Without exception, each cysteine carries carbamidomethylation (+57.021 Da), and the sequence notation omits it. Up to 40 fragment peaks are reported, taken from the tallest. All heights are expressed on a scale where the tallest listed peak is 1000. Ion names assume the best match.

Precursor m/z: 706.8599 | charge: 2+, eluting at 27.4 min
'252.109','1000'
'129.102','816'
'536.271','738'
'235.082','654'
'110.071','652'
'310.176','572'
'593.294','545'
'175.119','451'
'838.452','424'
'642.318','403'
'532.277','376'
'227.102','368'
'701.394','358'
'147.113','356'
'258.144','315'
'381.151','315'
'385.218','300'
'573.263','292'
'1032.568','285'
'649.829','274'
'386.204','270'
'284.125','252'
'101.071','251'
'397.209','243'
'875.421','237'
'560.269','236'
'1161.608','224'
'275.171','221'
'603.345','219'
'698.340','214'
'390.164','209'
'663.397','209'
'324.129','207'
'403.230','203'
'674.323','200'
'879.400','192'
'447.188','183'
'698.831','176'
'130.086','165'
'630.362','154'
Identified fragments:
147.113 y1 +K
275.171 y2 +Q
403.230 y3 +Q
603.345 y5 +SI
1032.568 y9
1161.608 y10 +E
252.109 b2 +NH
381.151 b3 +E
129.102 y1-H2O
130.086 y1-NH3
258.144 y2-NH3
385.218 y3-H2O
386.204 y3-NH3
235.082 b2-NH3
879.400 b8-H2O
698.340 p-NH3 2+
101.071 imm(Q)
110.071 imm(H)
Match: NHETTNLSIQQK
Confidence in the match: 99%
Modifications: none
Molecular formula: C58H97N19O22
Calculated monoisotopic mass: 1411.7056 Da
Mass error: -0.2 ppm
Explained intensity: 48%
Bonds covered: 6 of 11
Protein's organism: Homo sapiens
Precursor neutral mass: 1411.705 Da

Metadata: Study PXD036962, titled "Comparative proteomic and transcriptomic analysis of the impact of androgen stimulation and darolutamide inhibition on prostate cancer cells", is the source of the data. Origin (species): Homo sapiens. Conditions of this sample: strain: VCaP; material: prostate cancer cell line. Protease used: trypsin. Fragmentation: HCD; instrument: Q Exactive Plus.